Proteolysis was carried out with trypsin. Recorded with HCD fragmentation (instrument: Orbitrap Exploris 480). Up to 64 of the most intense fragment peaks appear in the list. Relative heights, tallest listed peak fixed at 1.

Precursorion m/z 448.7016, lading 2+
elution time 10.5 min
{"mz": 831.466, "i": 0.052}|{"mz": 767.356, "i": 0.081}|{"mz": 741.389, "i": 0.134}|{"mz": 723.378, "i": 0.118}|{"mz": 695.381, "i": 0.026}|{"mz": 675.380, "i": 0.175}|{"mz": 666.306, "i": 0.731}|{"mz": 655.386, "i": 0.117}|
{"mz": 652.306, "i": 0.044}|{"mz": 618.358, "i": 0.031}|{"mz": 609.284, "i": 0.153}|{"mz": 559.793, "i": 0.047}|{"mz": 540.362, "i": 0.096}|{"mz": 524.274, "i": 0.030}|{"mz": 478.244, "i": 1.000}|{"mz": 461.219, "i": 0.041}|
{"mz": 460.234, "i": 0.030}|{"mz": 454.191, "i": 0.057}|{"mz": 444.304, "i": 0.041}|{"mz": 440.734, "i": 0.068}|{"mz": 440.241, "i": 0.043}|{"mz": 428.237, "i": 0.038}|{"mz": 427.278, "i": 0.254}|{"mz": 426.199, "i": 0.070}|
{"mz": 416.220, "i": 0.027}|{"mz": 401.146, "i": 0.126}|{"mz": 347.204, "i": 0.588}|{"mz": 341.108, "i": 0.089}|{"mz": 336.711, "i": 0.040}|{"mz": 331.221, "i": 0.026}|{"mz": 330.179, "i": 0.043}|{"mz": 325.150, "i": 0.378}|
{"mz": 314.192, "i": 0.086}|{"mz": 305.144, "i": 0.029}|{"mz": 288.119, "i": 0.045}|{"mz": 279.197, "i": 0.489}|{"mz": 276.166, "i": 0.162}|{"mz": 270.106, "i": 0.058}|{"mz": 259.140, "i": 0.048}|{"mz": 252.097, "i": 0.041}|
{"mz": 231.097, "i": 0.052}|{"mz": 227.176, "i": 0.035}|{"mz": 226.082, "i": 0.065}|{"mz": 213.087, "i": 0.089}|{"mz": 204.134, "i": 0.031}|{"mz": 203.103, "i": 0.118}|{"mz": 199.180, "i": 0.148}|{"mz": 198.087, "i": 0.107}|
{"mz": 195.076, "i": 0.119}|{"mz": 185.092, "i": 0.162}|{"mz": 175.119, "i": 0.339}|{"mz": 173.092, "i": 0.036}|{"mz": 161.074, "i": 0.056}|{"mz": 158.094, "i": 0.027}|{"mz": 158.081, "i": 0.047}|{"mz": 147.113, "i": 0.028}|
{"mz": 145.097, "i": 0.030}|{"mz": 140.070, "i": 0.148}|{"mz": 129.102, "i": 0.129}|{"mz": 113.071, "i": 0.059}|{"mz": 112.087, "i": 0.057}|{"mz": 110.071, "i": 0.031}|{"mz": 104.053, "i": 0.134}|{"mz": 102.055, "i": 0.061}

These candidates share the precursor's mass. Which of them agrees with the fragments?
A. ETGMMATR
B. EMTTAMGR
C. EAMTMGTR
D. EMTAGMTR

Answer: A
b and y ions that find a matching peak: 10 for A, 2 for B, 3 for C and 3 for D.

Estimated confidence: firm, 99%
Fragment matches:
175.119 → y1
276.166 → y2
347.204 → y3
478.244 → y4
609.284 → y5
305.144 → y5++
666.306 → y6
767.356 → y7
231.097 → b2
288.119 → b3
158.094 → y1-NH3
259.140 → y2-NH3
330.179 → y3-NH3
460.234 → y4-H2O
461.219 → y4-NH3
213.087 → b2-H2O
270.106 → b3-H2O
401.146 → b4-H2O
102.055 → a1
203.103 → a2
145.097 → AT-CO internal
173.092 → AT internal
104.053 → Imm-M
112.087 → Imm-R-NH3